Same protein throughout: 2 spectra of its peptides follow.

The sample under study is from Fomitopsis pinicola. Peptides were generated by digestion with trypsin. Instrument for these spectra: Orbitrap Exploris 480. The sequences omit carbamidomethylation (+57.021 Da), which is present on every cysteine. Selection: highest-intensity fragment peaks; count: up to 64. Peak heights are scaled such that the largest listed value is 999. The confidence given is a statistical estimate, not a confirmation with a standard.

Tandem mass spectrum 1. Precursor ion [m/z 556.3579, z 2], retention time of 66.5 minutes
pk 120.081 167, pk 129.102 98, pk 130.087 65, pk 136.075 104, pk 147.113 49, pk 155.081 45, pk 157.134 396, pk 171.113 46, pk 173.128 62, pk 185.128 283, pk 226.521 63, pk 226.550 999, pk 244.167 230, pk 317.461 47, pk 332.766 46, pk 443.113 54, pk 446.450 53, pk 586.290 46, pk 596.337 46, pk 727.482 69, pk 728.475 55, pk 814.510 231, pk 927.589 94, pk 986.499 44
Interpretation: ALISTGIVLPK
Conf.: secure, 99%
Peak labels:
pk 120.081 167 ?, pk 129.102 98 y1-H2O, pk 130.087 65 y1-NH3, pk 136.075 104 ?, pk 147.113 49 y1, pk 155.081 45 ?, pk 157.134 396 a2, pk 171.113 46 internal-GI, pk 173.128 62 ?, pk 185.128 283 b2, pk 226.521 63 ?, pk 226.550 999 ?, pk 244.167 230 y2, pk 317.461 47 ?, pk 332.766 46 ?, pk 443.113 54 ?, pk 446.450 53 ?, pk 586.290 46 ?, pk 596.337 46 ?, pk 727.482 69 y7, pk 728.475 55 ?, pk 814.510 231 y8, pk 927.589 94 y9, pk 986.499 44 ?

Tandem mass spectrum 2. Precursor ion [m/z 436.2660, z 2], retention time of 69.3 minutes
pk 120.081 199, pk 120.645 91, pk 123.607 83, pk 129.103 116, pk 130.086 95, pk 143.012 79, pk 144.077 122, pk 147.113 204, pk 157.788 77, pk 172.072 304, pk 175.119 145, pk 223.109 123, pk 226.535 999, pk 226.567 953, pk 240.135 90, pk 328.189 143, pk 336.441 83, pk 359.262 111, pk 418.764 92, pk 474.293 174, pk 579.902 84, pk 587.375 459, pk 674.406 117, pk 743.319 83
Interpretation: NGILDVLK
Conf.: secure, 99%
Peak labels:
pk 120.081 199 ?, pk 120.645 91 ?, pk 123.607 83 ?, pk 129.103 116 y1-H2O, pk 130.086 95 y1-NH3, pk 143.012 79 ?, pk 144.077 122 a2, pk 147.113 204 y1, pk 157.788 77 ?, pk 172.072 304 b2, pk 175.119 145 ?, pk 223.109 123 ?, pk 226.535 999 ?, pk 226.567 953 ?, pk 240.135 90 ?, pk 328.189 143 internal-LDV, pk 336.441 83 ?, pk 359.262 111 y3, pk 418.764 92 ?, pk 474.293 174 y4, pk 579.902 84 ?, pk 587.375 459 y5, pk 674.406 117 ?, pk 743.319 83 ?

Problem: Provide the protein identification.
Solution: Uncharacterized protein (FOMPIDRAFT_100664, S8F3K6, Fomitopsis schrenkii).